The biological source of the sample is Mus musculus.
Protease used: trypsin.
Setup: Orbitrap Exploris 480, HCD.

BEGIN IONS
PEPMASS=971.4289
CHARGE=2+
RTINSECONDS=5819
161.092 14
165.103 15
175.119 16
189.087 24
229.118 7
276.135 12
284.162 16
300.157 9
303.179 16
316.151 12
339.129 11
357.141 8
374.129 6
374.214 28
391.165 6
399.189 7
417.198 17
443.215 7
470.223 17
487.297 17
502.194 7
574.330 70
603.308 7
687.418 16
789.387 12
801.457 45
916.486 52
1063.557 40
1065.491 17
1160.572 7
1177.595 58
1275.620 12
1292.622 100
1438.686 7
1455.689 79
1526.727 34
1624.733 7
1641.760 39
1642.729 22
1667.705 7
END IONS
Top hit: FQDEEEVFEWNNEVK
Posterior probability: 90%
Other contenders: none in contention
Formula: C87H120N20O31
Monoisotopic mass: 1940.8428 Da
Mass error: +0.2 ppm
Backbone bonds with an ion: 5 of 14
Taxon: Mus musculus
Neutral mass: 1940.843 Da
Assignments: 1065.491 [y8] | 276.135 [b2] | 789.387 [y6] | 1275.620 [y10-H2O] | 603.308 [y5] | 502.194 [b4-H2O] | 374.129 [b3-NH3] | 391.165 [b3]
Probable co-eluting peptide: TSIDAYDNFDNISLAQR (2+, m/z 971.96): 175.119 [y1] | 189.087 [b2] | 303.179 [y2] | 374.214 [y3] | 417.198 [b4] | 487.297 [y4] | 574.330 [y5] | 687.418 [y6] | 801.457 [y7] | 916.486 [y8] | 1063.557 [y9] | 1177.595 [y10] | 1292.622 [y11] | 1455.689 [y12] | 1526.727 [y13]